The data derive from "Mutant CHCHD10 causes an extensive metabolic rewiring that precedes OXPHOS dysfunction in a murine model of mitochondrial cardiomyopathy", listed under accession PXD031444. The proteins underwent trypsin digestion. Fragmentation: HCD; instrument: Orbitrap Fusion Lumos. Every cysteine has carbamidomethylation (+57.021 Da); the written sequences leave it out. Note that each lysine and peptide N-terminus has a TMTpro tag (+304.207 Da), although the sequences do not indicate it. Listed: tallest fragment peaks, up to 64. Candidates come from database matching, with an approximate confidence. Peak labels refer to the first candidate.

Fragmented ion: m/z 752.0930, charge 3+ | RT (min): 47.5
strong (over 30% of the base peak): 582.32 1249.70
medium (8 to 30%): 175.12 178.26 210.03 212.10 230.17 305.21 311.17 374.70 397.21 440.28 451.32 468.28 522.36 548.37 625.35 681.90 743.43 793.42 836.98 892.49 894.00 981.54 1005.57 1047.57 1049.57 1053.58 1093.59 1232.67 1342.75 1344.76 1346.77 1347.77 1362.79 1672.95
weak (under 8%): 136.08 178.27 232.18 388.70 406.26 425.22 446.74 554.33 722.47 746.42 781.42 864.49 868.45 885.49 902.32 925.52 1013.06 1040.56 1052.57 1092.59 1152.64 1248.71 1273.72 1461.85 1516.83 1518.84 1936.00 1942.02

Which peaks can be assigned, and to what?
175.12 (y1) | 925.52 (y5) | 1053.58 (y6) | 1152.64 (y7) | 1249.70 (y8) | 625.35 (y8++) | 1362.79 (y9) | 681.90 (y9++) | 1461.85 (y10) | 1672.95 (y12) | 836.98 (y12++) | 894.00 (y13++) | 468.28 (b1) | 582.32 (b2) | 793.42 (b4) | 892.49 (b5) | 1005.57 (b6) | 1232.67 (y8-NH3) | 885.49 (y13-NH3++) | 440.28 (a1) | 554.33 (a2) | 864.49 (a5) | 746.42 (parent-NH3+++) | 212.10 (internal-NP) | 311.17 (internal-PNV) | 425.22 (internal-NPNV) | 136.08 (Imm-Y) | 305.21 (tag ion)

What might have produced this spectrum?
#1 YNPNVLPVQCTGKR | very high

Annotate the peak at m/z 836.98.
The m/z 836.98 peak is y12++, meaning the last 12 residues (PNVLPVQCTGKR), charge 2+.

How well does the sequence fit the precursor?
The calculated m/z is 752.0922, so the error is +1.0 ppm.

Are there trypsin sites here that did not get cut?
Uncut after K13; total 1.